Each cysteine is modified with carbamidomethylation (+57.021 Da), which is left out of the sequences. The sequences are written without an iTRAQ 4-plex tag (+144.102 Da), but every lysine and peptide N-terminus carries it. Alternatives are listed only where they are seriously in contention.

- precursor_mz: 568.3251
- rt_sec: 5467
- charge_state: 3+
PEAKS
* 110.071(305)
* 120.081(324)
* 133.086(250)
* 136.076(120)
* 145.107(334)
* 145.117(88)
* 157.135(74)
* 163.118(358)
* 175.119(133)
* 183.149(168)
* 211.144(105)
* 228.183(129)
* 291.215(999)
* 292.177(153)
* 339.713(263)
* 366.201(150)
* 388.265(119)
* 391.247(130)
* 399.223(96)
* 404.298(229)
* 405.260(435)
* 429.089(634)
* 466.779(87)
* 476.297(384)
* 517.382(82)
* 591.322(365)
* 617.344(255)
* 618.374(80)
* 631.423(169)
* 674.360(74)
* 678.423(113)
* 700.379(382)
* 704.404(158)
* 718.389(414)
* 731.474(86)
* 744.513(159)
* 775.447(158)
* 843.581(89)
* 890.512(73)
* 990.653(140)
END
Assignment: LFPDTPLALDANK [98%]
Modifications: only the fixed ones
Bonds covered: 8 of 12
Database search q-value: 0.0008
Protein: Interleukin enhancer-binding factor 3 (ILF3, Q12906)
Protein positions: 588-600
Taxon: Homo sapiens
Neutral mass: 1701.953 Da
Order taken from the database: L1-F2, P3-D4, P6-L7, A11-N12
Peak assignments: 120.081 immonium F | 183.149 PL-CO internal | 211.144 PL internal | 291.215 y1 | 405.260 b2 | 476.297 y3 | 591.322 y4 | 617.344 b4 | 700.379 b5-H2O | 704.404 y5 | 718.389 b5 | 775.447 y6

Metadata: The analysed material came from Homo sapiens. The sample: strain: HCT116; material: cells; health: colorectal cancer; itraq mix: metastatic clone (116, 117) vs non-metastatic parent clone (114, 115). Peptides were generated by digestion with trypsin. Tandem mass spectra were obtained on LTQ Orbitrap Velos.